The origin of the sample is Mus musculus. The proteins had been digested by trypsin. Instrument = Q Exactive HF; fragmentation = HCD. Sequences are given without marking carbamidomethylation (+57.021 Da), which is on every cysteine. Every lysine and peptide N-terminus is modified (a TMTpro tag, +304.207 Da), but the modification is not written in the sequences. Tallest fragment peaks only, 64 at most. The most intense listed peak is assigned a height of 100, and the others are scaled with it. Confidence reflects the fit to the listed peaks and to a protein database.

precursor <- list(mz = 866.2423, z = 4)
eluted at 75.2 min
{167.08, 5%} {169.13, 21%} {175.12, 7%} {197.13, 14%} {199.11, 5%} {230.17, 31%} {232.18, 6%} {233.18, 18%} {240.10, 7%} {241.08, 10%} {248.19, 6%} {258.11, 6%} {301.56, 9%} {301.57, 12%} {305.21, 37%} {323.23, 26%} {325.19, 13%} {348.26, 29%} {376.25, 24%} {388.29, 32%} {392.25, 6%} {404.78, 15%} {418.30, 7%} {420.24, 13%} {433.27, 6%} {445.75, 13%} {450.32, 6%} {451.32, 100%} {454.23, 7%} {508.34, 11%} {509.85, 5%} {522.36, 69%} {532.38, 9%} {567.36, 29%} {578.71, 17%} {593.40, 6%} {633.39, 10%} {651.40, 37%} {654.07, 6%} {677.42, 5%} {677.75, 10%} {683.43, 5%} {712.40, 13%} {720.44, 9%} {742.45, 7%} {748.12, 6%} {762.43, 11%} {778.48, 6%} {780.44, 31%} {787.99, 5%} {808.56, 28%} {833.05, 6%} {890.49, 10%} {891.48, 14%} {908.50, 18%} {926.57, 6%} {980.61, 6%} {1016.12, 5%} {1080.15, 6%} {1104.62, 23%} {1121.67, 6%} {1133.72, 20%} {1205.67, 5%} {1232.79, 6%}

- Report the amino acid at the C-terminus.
  The residue is lysine (K).

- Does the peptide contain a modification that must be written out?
  Yes, list phosphorylation on S8.

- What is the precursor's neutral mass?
  The expression (m/z − 1.00728) × 4 evaluates to 3460.940 Da.

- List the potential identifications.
  AKPLDVKS(+79.97)PEAQTPVQEEAK
Match confidence: 0.99
Next best: none in contention

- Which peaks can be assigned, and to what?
  169.13 [internal PV-CO] | 197.13 [internal PV] | 199.11 [internal TP] | 240.10 [internal QE-H2O] | 258.11 [internal QE] | 305.21 [intact tag] | 325.19 [internal PVQ] | 348.26 [a1] | 376.25 [b1] | 404.78 [b2^2] | 445.75 [y5-H2O^2] | 451.32 [y1] | 454.23 [internal PVQE] | 509.85 [b4^2] | 522.36 [y2] | 532.38 [internal VK] | 567.36 [b5^2] | 633.39 [y3-H2O] | 651.40 [y3] | 762.43 [y4-H2O] | 780.44 [y4] | 808.56 [b2] | 833.05 [b7^2] | 890.49 [y5-H2O] | 891.48 [y5-NH3] | 908.50 [y5] | 980.61 [b10-H3PO4^2] | 1016.12 [b11-H3PO4^2] | 1080.15 [b12-H3PO4^2] | 1104.62 [y7] | 1133.72 [b5] | 1205.67 [y8] | 1232.79 [b6]

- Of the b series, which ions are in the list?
  b1, b2, b4, b5, b6 and b7.

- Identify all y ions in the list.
  y1, y2, y3, y4, y5, y7 and y8.

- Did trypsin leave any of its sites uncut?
  Missed sites: 1, after K7.